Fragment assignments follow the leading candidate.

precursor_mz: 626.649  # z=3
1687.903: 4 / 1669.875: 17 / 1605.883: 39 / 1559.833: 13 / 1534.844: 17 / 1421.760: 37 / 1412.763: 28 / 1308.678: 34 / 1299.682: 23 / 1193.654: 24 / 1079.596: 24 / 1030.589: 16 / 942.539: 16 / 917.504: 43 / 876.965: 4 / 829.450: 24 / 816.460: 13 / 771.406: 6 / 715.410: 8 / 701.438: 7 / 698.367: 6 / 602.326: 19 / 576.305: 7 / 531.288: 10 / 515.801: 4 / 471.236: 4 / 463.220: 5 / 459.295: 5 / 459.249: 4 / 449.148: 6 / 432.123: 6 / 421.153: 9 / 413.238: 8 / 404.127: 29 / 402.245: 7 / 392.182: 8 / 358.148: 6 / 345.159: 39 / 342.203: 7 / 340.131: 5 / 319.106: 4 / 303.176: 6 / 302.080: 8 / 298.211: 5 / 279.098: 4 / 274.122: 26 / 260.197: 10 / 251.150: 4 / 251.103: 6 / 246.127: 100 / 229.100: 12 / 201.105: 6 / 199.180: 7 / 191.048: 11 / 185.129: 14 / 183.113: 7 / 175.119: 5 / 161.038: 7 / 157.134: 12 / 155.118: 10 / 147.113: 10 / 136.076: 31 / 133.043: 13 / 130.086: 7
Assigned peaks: 175.119 = y(1) +R, 303.176 = y(3) +GA, 402.245 = y(4) +V, 531.288 = y(5) +E, 602.326 = y(6) +A, 715.410 = y(7) +I, 829.450 = y(8) +N, 942.539 = y(9) +L, 1079.596 = y(10) +H, 1299.682 = y(12) +GY, 1412.763 = y(13) +L, 1559.833 = y(14) +F, 1687.903 = y(15) +Q, 191.048 = b(1) +(+43.01)-M(+15.99), 319.106 = b(2) +Q, 698.367 = y(13)-17(2+), 1669.875 = y(15)-18, 302.080 = b(2)-17, 449.148 = b(3)-17, 358.148 = int(GYH), 413.238 = int(IAEV), 471.236 = int(LGYH), 136.076 = imm(Y)
Match: (+43.01)-M(+15.99)QFLGYHLNIAEVGAR - strong
Share of listed intensity explained: 31%
Bonds covered: 13 of 15
Source protein: Vitellogenin (NEMVEDRAFT_v1g205229, A7S177)
Order not shown by the fragments: G5-Y6, G14-A15

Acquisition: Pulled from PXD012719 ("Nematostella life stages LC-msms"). Sample species: Nematostella vectensis. Protein digestion was performed with trypsin. Instrument = Q Exactive. Fragment m/z values are singly charged equivalents where a charge could be assigned, and as recorded otherwise.